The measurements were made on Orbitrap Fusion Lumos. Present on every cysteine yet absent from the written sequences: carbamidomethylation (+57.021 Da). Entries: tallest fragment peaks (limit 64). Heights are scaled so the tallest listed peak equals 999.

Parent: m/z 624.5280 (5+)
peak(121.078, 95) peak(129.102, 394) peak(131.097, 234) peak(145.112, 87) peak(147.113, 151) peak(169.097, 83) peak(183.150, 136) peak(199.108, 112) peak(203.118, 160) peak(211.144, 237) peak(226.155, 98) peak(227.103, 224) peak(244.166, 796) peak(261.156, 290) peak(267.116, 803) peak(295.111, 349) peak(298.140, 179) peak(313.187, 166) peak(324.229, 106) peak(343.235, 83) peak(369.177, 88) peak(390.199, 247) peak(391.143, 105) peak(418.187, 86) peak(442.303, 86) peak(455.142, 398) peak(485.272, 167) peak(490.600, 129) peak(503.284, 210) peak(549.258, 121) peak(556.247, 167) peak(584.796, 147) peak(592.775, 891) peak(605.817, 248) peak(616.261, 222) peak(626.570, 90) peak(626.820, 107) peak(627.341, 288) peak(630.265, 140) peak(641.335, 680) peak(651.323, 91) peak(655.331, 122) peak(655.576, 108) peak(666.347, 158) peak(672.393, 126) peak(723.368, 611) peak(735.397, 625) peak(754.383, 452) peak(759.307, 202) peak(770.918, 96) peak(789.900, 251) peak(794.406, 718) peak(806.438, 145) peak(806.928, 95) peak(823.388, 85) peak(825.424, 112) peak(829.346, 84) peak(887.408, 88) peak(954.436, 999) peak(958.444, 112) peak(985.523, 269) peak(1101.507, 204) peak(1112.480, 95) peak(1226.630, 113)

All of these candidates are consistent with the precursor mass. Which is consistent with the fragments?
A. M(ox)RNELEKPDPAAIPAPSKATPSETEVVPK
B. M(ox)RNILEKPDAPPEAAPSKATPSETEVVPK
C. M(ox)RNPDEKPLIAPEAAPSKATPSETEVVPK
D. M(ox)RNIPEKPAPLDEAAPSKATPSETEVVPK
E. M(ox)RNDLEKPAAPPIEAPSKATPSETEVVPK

C, i.e. M(ox)RNPDEKPLIAPEAAPSKATPSETEVVPK. Number of matched b and y ions: 13 for A, 15 for B, 19 for C, 14 for D and 14 for E.

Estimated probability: 0.99
Assignments: 129.102 = y1-H2O; 147.113 = y1; 226.155 = y2-H2O; 244.166 = y2; 298.140 = internal APE; 313.187 = internal PSK; 324.229 = internal PLI; 343.235 = y3; 369.177 = internal APEA; 418.187 = b3; 442.303 = y4; 485.272 = internal PSKAT; 490.600 = y14^3+; 605.817 = b10^2+; 630.265 = b5; 641.335 = b11^2+; 672.393 = y6; 735.397 = y14^2+; 754.383 = b13^2+; 759.307 = b6; 770.918 = y15^2+; 789.900 = b14^2+; 806.438 = y16^2+; 806.928 = y16^2+ 13C; 825.424 = b15^2+; 887.408 = b7; 985.523 = y9